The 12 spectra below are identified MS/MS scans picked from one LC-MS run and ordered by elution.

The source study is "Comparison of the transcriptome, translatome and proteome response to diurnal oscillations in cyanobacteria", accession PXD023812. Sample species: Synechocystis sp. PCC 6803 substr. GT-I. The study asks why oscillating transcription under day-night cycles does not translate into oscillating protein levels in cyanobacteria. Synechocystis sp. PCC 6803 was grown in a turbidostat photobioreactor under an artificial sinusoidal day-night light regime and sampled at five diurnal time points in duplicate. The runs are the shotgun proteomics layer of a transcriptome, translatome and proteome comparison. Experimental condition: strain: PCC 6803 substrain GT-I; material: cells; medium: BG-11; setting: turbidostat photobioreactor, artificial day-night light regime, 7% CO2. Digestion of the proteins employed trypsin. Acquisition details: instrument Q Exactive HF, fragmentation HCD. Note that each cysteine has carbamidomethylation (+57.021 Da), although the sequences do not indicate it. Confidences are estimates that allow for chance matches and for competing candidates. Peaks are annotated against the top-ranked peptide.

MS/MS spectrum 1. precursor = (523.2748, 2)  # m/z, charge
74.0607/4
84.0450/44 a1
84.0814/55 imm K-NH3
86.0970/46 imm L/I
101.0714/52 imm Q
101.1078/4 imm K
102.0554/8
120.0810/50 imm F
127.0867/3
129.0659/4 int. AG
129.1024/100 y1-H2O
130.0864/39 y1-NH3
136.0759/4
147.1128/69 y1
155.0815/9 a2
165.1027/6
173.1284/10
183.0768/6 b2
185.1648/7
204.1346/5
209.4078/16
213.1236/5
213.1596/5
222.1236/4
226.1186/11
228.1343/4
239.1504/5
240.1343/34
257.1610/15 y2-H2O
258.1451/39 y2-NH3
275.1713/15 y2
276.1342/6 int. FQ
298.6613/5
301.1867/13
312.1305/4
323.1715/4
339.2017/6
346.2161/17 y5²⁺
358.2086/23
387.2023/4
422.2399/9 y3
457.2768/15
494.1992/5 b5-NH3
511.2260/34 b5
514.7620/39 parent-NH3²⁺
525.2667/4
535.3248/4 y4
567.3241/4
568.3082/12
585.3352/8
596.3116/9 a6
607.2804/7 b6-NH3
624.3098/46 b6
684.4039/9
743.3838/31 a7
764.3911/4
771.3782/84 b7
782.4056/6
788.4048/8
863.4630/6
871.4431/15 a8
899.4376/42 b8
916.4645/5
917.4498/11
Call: (pyro)-QAGDRLFQK
Confidence: almost certain
Alternatives: -
Probable second peptide in the scan: EKPQIGEVVQVGPGK, 3+, precursor 522.29. Ions: y2 204.1346, y3 301.1867, y4 358.2086, y5 457.2768, y6 585.3352, y7 684.4039, b7 782.4056

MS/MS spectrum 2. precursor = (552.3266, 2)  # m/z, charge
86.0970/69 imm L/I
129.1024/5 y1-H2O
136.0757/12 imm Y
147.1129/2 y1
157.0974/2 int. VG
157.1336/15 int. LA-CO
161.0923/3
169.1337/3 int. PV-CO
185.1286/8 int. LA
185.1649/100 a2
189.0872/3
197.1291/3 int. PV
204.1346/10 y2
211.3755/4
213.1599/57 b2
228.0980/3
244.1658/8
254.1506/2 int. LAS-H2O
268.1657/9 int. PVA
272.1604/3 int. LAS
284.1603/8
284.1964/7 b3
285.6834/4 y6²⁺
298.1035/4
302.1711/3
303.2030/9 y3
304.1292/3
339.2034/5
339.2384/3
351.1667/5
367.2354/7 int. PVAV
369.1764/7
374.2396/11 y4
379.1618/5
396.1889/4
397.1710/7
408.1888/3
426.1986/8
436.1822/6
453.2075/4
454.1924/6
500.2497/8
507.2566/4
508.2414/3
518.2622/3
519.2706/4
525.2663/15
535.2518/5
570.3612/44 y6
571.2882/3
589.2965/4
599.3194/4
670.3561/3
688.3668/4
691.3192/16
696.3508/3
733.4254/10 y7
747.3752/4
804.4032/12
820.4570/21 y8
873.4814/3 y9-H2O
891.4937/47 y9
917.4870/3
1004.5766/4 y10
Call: VLASYPVAVGK
Confidence: almost certain
Alternatives: -

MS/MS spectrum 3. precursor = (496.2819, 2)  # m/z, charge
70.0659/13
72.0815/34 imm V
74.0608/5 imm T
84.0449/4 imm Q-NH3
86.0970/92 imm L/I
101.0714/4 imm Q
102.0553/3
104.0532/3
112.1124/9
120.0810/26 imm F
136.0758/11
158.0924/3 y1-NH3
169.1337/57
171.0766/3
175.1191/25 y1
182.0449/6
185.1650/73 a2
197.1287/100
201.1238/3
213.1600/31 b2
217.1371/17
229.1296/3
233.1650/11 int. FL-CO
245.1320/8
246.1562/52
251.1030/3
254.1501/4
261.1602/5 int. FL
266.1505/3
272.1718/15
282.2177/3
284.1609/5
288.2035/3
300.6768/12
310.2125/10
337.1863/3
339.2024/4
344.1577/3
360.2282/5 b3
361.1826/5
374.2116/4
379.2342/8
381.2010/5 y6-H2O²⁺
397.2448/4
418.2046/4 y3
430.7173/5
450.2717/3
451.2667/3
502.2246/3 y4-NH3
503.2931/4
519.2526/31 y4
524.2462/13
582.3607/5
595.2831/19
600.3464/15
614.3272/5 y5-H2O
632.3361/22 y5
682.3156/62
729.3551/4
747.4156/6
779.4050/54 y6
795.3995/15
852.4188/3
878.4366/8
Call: LVFLTQDR
Confidence: almost certain
Alternatives: -

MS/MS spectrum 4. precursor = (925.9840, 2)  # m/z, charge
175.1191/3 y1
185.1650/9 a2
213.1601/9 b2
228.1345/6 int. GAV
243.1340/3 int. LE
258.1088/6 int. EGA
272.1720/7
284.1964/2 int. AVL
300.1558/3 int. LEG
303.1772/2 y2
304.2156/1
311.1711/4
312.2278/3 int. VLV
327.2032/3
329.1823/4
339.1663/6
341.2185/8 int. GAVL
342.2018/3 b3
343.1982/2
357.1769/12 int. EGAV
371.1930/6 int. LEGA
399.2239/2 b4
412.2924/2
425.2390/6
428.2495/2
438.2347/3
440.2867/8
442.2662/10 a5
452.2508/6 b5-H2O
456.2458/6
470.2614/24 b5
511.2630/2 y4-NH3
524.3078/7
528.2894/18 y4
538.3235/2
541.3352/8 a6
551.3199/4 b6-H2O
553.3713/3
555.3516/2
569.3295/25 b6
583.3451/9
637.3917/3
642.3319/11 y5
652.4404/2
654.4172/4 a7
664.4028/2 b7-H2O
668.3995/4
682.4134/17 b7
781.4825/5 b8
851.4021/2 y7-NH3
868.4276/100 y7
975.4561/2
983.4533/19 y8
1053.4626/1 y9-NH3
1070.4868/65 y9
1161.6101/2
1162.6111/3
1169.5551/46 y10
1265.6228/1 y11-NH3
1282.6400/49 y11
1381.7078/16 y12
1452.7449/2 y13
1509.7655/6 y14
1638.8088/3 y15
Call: VLEGAVLVSDPENPQQR
Confidence: almost certain
Alternatives: -

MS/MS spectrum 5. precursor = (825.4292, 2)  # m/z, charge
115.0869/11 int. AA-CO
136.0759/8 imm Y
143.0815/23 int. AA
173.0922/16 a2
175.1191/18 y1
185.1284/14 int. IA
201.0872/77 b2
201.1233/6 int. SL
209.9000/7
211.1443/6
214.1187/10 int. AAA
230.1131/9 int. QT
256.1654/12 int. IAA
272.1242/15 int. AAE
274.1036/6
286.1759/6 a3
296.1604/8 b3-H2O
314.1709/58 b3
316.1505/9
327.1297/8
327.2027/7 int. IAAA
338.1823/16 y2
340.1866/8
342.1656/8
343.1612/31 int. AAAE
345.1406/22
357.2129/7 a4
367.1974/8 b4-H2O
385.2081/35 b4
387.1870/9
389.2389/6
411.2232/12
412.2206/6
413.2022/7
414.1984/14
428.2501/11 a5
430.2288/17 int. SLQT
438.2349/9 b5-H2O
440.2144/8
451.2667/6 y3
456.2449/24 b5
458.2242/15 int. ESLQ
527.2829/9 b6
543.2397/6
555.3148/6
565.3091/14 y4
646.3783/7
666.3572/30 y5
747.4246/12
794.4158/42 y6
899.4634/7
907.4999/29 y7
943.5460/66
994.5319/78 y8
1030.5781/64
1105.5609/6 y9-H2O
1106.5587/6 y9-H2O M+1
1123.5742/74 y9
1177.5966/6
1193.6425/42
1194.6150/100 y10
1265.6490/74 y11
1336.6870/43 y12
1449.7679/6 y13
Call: AEIAAAESLQTNLYR
Confidence: almost certain
Alternatives: -

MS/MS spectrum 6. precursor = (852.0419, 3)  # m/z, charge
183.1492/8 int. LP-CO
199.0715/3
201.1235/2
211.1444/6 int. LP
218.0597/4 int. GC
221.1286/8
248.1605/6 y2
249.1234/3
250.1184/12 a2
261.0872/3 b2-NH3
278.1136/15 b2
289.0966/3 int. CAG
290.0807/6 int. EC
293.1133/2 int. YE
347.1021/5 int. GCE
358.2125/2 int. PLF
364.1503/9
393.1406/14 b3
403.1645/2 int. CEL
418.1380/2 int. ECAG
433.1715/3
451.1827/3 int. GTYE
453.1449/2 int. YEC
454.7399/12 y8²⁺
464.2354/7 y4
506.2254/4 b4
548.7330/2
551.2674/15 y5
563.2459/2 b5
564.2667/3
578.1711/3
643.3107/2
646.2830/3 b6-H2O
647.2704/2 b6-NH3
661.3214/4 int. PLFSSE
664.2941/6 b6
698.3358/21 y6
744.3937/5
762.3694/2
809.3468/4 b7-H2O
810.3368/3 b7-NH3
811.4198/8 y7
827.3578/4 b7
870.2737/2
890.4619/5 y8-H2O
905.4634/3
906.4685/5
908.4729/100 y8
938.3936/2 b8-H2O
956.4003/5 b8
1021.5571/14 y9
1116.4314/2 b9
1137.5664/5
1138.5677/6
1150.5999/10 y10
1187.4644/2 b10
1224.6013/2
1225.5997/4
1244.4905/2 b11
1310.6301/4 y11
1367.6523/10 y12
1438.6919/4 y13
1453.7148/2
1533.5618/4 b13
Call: NYDLGTYECAGCELPLFSSETK
Confidence: almost certain
Alternatives: -

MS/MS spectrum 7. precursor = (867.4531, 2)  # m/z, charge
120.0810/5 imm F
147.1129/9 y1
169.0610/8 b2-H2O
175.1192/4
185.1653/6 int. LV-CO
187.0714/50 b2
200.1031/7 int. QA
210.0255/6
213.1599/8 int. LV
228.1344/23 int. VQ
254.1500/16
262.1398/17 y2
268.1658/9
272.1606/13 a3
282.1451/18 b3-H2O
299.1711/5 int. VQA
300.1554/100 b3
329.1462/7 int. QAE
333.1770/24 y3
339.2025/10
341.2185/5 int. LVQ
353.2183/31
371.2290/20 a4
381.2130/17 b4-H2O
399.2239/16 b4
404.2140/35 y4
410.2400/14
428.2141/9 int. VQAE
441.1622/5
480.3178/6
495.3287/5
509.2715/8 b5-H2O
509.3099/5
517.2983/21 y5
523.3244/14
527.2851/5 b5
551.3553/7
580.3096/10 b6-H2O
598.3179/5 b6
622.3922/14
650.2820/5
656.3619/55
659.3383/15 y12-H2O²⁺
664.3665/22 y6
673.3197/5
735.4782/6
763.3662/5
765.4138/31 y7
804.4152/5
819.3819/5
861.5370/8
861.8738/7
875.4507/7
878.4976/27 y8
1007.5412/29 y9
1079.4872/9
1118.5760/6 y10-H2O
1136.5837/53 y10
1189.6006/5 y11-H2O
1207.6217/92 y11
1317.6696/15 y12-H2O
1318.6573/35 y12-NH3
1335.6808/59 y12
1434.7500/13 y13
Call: EGLVQAEELTFLAADK
Confidence: almost certain
Alternatives: -

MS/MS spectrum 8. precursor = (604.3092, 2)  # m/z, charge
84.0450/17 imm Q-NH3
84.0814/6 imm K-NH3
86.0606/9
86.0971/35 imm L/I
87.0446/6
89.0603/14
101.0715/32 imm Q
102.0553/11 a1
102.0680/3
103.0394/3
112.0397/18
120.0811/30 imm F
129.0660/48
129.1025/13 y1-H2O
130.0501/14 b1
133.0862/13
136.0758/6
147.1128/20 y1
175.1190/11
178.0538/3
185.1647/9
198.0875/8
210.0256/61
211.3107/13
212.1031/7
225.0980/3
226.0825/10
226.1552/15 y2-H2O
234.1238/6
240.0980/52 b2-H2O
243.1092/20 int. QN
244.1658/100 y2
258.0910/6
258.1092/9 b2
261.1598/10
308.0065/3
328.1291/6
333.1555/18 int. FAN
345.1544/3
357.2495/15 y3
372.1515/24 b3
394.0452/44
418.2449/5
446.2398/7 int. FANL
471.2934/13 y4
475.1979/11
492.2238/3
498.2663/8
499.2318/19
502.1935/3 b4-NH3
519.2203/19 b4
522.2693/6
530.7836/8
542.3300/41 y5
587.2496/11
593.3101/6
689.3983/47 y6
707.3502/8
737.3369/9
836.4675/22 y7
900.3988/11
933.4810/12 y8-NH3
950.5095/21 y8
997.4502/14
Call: (ac)-SQNFFANLPK
Confidence: almost certain
Alternatives: -

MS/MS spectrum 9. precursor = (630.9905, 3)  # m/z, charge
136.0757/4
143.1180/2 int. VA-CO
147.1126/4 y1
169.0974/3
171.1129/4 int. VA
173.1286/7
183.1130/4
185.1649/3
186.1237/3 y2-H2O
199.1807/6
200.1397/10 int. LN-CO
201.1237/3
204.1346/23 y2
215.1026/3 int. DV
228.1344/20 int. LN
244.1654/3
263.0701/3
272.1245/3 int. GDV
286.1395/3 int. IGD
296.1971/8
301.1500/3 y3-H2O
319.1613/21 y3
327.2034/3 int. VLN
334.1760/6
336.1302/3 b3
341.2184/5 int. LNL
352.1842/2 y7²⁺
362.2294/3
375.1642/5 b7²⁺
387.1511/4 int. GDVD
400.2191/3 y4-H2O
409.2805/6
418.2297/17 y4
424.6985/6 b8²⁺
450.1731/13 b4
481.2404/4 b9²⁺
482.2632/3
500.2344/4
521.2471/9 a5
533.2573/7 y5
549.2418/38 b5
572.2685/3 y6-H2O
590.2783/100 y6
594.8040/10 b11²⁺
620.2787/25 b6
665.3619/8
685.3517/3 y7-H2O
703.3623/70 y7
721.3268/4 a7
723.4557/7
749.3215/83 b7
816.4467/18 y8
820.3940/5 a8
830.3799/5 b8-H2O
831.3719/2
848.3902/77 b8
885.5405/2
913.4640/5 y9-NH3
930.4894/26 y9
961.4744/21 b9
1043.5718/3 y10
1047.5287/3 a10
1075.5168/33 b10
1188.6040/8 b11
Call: (pyro)-QSHNVAEVLNLIGDVDGK
Confidence: almost certain
Alternatives: -

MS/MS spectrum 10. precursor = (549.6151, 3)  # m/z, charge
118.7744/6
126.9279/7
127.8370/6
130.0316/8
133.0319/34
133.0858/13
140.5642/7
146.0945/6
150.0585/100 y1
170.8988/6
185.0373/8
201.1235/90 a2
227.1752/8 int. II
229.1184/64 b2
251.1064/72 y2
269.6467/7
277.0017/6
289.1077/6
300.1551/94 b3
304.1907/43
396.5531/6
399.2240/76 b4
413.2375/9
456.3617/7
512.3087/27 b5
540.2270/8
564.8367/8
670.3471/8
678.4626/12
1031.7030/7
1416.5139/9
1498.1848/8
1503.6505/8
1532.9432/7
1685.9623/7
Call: DLAVIIEENAQSLTM
Confidence: highly likely
Alternatives: -

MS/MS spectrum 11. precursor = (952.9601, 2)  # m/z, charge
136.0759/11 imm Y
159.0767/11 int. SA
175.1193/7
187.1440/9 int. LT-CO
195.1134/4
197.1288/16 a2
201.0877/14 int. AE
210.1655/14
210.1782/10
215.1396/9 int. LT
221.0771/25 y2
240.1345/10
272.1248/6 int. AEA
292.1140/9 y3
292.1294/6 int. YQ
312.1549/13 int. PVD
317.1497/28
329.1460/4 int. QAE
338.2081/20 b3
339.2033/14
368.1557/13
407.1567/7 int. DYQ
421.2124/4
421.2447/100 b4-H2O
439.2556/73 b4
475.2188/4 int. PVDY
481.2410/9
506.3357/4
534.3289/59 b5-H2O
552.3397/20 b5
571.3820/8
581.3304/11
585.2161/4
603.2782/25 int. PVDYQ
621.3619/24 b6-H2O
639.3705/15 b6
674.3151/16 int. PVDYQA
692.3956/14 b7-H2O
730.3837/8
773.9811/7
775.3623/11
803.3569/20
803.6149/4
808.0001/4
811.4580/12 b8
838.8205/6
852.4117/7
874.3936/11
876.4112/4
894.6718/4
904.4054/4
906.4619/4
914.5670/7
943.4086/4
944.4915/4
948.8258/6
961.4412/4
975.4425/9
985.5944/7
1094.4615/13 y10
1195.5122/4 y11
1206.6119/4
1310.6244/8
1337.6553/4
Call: (pyro)-QLLTLSATPVDYQAEASD
Confidence: highly likely
Alternatives: -

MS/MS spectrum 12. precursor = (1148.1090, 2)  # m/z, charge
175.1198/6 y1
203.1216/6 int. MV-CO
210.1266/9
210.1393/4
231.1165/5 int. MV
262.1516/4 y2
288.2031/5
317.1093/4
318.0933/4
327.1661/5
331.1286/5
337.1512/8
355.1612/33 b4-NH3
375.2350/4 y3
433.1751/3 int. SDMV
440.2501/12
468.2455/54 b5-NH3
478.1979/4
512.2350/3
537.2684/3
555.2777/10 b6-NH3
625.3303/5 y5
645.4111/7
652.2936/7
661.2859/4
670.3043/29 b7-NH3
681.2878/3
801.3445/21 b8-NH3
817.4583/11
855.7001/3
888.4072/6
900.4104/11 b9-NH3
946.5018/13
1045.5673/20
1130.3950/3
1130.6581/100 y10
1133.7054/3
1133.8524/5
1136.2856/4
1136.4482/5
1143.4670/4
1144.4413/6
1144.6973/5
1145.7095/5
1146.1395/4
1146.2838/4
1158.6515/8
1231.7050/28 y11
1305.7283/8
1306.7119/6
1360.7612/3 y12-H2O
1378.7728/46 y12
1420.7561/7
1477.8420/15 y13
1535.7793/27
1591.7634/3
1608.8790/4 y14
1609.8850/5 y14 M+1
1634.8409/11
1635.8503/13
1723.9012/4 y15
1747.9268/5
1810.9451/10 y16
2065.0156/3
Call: QATAISDMVFTPPVLVSYISR
Confidence: almost certain
Alternatives: -